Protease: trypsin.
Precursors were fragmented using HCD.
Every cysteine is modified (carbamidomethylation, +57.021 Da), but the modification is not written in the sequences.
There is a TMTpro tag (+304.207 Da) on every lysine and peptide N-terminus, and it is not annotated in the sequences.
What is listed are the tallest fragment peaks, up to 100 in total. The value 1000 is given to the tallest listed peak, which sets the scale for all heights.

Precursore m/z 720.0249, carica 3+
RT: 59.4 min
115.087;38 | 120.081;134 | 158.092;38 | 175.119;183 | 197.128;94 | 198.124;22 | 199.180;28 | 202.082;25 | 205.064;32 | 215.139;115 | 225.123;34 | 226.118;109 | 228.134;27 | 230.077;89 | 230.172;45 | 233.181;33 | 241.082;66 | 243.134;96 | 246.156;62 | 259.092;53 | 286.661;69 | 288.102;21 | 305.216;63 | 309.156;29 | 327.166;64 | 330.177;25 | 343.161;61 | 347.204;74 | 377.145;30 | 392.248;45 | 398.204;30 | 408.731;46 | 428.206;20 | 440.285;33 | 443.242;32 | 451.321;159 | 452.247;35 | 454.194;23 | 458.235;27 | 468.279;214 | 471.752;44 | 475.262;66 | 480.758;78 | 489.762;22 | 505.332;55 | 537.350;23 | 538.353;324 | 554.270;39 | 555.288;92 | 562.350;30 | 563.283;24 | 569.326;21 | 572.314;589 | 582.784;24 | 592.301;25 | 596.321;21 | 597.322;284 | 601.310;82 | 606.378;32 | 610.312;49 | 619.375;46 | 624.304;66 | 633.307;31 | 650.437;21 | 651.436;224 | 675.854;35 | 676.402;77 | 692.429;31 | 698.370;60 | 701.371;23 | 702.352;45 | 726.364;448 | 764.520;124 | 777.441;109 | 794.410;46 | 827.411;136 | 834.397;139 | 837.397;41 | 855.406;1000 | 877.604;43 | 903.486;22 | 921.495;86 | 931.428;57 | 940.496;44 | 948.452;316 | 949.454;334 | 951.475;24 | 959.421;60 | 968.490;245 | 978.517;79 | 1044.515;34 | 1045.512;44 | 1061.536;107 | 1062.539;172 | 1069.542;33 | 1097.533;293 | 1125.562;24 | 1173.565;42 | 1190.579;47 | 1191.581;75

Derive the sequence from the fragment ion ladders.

For the precursor at m/z 720.0249 in charge state 3+, the neutral mass is 2157.053 Da.

The y series goes from the C-terminus, and its starting value is water plus a proton (19.018):
y1 175.119: +156.101 = R
y2 246.156: +71.037 = A
y3 347.204: +101.048 = T
y4 475.262: +128.058 = Q
y5 572.314: +97.052 = P
y? 948.452: +376.138 = a gap of unknown composition
y? 1061.536: +113.084 = L/I
y? 1190.579: +129.043 = E
Gap from the last y ion to MH+: 967.48 = a gap of unknown composition

The b ladder begins at 1.007 (a proton) and is read from the N-terminus:
b1 468.279: +467.272 = Y with the terminal +304.21
b2 597.322: +129.043 = E
b3 726.364: +129.042 = E
b4 855.406: +129.042 = E
b5 968.490: +113.084 = L/I
b6 1097.533: +129.043 = E

That gives YEEELEL<gap 376.138>PQTAR; these steps do not settle the rest. Leu and Ile weigh the same, so both are written L.

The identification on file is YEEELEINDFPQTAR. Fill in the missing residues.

NDF accounts for the 376.138 gap (calc. 376.138).
Whole peptide: calculated 2157.055 Da, measured 2157.053.

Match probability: 99%
Matched peaks: 120.08 = imm. F; 158.09 = y1-NH3; 175.12 = y1; 198.12 = int PQ-CO; 202.08 = int ND-CO; 215.14 = int EL-CO; 225.12 = int EL-H2O; 226.12 = int PQ; 228.13 = int IN; 230.08 = int ND; 241.08 = int EE-H2O; 243.13 = int EL; 246.16 = y2; 259.09 = int EE; 286.66 = y5 2+; 305.22 = intact tag; 309.16 = int PQT-H2O; 327.17 = int PQT; 330.18 = y3-NH3; 343.16 = int IND; 347.20 = y3; 377.15 = int NDF; 398.20 = int PQTA; 440.29 = a1; 458.24 = y4-NH3; 468.28 = b1; 475.26 = y4; 555.29 = y5-NH3; 569.33 = a2; 572.31 = y5; 597.32 = b2; 698.37 = a3; 701.37 = y6-H2O; 702.35 = y6-NH3; 726.36 = b3; 827.41 = a4; 837.40 = b4-H2O; 855.41 = b4; 931.43 = y8-NH3; 940.50 = a5; 948.45 = y8; 949.45 = y8 M+1; 968.49 = b5; 1044.52 = y9-NH3; 1045.51 = y9-NH3 M+1; 1061.54 = y9; 1069.54 = a6; 1097.53 = b6; 1190.58 = y10